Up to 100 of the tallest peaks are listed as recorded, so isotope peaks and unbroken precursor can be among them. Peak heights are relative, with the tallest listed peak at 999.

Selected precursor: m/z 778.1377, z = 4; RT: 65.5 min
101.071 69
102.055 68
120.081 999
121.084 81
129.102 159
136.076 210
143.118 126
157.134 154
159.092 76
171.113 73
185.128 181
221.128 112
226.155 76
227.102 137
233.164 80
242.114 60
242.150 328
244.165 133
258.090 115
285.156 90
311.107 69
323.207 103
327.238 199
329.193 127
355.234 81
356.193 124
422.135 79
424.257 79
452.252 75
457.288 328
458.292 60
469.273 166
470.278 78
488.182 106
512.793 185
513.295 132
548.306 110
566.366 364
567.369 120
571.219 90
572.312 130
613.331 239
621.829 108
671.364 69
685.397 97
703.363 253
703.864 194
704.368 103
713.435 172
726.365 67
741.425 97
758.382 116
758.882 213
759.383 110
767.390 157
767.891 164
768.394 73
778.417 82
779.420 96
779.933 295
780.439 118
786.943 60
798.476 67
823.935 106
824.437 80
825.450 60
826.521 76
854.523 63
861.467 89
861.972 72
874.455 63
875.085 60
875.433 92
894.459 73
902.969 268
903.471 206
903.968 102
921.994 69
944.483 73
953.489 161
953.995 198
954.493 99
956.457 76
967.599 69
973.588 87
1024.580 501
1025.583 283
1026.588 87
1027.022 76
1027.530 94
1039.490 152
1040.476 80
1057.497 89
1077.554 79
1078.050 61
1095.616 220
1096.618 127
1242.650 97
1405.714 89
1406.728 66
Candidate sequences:
* LAGINPC[+57.0215]TETFTGTLQYM[+15.9949]APEIIDKGPR (firm)
Elemental formula: C136H217N35O44S2
Calculated mass: 3108.5260 Da
Precursor error: -1.4 ppm
Order not fixed by the main ion series: L1-A2, P6-C7, T8-E9, P20-E21, G26-R28
Assignments:
329.19 → y3
457.29 → y4
572.31 → y5
685.40 → y6
798.48 → y7
1024.58 → y9
512.79 → y9++
1095.62 → y10
548.31 → y10++
1242.65 → y11
621.83 → y11++
1405.71 → y12
703.36 → y12++
767.39 → y13++
823.94 → y14++
874.46 → y15++
902.97 → y16++
953.49 → y17++
1027.02 → y18++
1077.55 → y19++
185.13 → b2
242.15 → b3
355.23 → b4
469.27 → b5
726.37 → b7
956.46 → b9
1057.50 → b10
671.36 → y12-CH4SO++
758.38 → y13-H2O++
758.88 → y13-NH3++
894.46 → y16-NH3++
944.48 → y17-H2O++
452.25 → b5-NH3
1039.49 → b10-H2O
1040.48 → b10-NH3
157.13 → a2
327.24 → a4
143.12 → internal GI-CO
171.11 → internal GI
227.10 → internal PE
258.09 → internal PC[+57.0215]
285.16 → internal GIN
311.11 → internal YM[+15.9949]
356.19 → internal AGIN
488.18 → internal PC[+57.0215]TE
101.07 → Q immonium
102.06 → E immonium
120.08 → F immonium
136.08 → Y immonium
121.08 → F immonium isotope
458.29 → y4 isotope
470.28 → b5 isotope
513.30 → y9++ isotope
703.86 → y12++ isotope
704.37 → y12++ 2nd isotope
759.38 → y13-NH3++ isotope
767.89 → y13++ isotope
768.39 → y13++ 2nd isotope
824.44 → y14++ isotope
903.47 → y16++ isotope
903.97 → y16++ 2nd isotope
954.00 → y17++ isotope
954.49 → y17++ 2nd isotope
1025.58 → y9 isotope
1026.59 → y9 2nd isotope
1027.53 → y18++ isotope
1078.05 → y19++ isotope
1096.62 → y10 isotope
1406.73 → y12 isotope

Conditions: Sample organism: Homo sapiens. Affinity or immunoprecipitation of ASK complexes from cell lysates, tryptic digestion, stable isotope-labelled peptide standards; size exclusion fractionation; LC-MS/MS on Q Exactive Plus with discovery and parallel reaction monitoring acquisition. Conditions of this sample: tag: FLAG. The sample was digested using trypsin. Fragmented using HCD.